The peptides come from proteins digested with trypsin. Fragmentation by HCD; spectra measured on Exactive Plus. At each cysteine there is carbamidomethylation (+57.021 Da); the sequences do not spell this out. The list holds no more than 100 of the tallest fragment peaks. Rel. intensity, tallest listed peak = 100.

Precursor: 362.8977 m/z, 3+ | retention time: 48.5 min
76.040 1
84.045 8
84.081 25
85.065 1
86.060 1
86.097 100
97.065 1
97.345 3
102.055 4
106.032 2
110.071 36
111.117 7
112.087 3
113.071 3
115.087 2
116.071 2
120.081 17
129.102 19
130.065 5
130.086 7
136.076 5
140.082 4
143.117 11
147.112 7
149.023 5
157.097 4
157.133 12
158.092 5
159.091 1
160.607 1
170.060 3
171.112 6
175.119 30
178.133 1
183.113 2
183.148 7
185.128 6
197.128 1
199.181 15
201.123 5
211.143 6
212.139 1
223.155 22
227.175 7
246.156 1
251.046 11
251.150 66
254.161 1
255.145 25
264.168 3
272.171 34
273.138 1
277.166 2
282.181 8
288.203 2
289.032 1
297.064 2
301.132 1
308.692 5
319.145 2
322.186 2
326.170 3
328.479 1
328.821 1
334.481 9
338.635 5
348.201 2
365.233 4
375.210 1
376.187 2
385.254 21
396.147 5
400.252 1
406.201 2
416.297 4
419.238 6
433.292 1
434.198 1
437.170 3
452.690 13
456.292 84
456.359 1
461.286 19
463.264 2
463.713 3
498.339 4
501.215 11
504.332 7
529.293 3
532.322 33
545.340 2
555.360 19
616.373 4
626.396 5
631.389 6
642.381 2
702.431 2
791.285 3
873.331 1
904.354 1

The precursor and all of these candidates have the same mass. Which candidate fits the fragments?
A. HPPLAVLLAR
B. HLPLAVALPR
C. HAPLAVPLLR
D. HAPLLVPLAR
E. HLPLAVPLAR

Option B, HLPLAVALPR.

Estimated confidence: 99%
Assigned peaks: 86.097 [immonium L/I] | 456.292 [y4] | 251.150 [b2] | 110.071 [immonium H] | 272.171 [y2] | 532.322 [b5] | 175.119 [y1] | 255.145 [y2-17] | 223.155 [a2] | 385.254 [y3] | 461.286 [b4] | 555.360 [y5] | 157.133 [internal LA-28] | 143.117 [internal AV-28] | 282.181 [internal PLA] | 183.148 [internal LP-28] | 504.332 [a5] | 631.389 [b6] | 171.112 [internal AV] | 211.143 [internal LP] | 185.128 [internal LA] | 626.396 [y6] | 158.092 [y1-17] | 112.087 [immonium R-17] | 348.201 [b3] | 702.431 [b7] | 433.292 [a4] | 254.161 [y2-18]